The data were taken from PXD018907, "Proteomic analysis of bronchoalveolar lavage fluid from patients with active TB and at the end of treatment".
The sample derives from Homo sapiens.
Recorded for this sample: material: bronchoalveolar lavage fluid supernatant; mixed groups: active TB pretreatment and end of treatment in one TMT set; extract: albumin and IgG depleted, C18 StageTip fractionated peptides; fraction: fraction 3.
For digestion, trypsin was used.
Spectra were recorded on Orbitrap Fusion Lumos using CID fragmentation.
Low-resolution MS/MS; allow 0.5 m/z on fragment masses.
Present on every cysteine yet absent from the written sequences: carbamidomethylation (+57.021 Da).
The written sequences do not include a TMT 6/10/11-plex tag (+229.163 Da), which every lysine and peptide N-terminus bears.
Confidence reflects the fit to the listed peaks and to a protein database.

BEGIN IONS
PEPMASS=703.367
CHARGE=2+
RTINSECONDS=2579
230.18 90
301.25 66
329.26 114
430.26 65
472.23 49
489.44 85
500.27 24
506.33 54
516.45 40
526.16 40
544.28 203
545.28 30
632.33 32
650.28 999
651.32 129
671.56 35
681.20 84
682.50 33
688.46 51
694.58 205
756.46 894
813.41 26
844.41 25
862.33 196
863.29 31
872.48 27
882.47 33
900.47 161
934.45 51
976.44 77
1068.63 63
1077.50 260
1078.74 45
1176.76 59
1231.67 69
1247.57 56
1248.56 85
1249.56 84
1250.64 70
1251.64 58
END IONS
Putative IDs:
1. VTNPDGSPAYR, 0.99
Modified residues: only the fixed ones | Calculated mass: 1404.7200 Da | Explained intensity: 79% | Bonds covered: 8 of 10 | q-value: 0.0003 | Taxon: Homo sapiens
What each peak is:
y6: 650.28
b5: 756.46
y10: 1077.50
precursor-18^2: 694.58
b3: 544.28
y8: 862.33
b7: 900.47
y6 iso1: 651.32
b1: 329.26
y9: 976.44
b10: 1231.67
a1: 301.25
b2: 430.26
b9: 1068.63
y4: 506.33
a3: 516.45
b7-18: 882.47
y6-18: 632.33
y8 iso1: 863.29
b3 iso1: 545.28
a7: 872.48
b6: 813.41
y8-18: 844.41